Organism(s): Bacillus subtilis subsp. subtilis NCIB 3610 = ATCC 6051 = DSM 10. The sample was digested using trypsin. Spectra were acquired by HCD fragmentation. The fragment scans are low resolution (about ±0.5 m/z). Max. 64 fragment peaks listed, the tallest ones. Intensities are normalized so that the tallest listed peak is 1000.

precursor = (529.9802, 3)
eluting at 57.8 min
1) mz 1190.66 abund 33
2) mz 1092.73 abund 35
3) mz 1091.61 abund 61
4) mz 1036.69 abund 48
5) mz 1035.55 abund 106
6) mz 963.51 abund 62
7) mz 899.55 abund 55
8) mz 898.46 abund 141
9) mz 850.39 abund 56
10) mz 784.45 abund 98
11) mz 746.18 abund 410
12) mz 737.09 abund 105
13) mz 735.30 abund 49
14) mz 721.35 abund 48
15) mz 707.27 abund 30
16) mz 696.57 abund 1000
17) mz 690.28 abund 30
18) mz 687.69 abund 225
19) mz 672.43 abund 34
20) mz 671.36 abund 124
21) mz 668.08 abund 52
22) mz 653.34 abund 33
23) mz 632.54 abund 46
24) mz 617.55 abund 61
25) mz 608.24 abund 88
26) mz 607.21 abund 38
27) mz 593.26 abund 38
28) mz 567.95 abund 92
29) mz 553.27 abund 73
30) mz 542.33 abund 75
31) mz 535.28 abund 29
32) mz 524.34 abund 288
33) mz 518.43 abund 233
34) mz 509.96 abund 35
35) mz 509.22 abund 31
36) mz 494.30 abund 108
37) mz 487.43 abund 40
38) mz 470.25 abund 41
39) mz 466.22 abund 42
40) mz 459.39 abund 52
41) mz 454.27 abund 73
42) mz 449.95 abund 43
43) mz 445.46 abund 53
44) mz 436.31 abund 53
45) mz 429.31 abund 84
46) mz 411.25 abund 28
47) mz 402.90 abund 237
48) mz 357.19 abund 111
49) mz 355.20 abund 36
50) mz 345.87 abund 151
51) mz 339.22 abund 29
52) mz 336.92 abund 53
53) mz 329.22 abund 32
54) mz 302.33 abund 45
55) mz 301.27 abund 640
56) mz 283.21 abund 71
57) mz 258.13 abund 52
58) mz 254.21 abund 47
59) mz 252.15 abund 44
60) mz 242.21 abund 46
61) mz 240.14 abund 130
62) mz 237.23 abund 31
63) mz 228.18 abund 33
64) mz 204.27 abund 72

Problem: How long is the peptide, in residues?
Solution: It contains 15 residues.

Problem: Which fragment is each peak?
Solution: {"301.27": "y3", "429.31": "y4", "542.33": "y5", "671.36": "y6", "784.45": "y7", "898.46": "y8", "449.95": "y8^2", "1035.55": "y9", "518.43": "y9^2", "567.95": "y10^2", "617.55": "y11^2", "668.08": "y12^2", "696.57": "y13^2", "746.18": "y14^2", "254.21": "b3", "355.20": "b4", "454.27": "b5", "553.27": "b6", "690.28": "b7", "345.87": "b7^2", "402.90": "b8^2", "459.39": "b9^2", "721.35": "b14^2", "283.21": "y3-H2O", "411.25": "y4-H2O", "653.34": "y6-H2O", "608.24": "y11-H2O^2", "737.09": "y14-H2O^2", "436.31": "b5-H2O", "535.28": "b6-H2O", "1036.69": "y9 13C"}

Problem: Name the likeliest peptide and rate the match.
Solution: PVGTVVHNIELKPGK - confident, 99%

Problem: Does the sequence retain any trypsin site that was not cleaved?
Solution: There are none.

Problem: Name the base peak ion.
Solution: The m/z 696.57 peak is y13^2, meaning the last 13 residues (GTVVHNIELKPGK), charge 2+.

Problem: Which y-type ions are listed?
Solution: y3, y4, y5, y6, y7, y8, y9, y10, y11, y12, y13 and y14.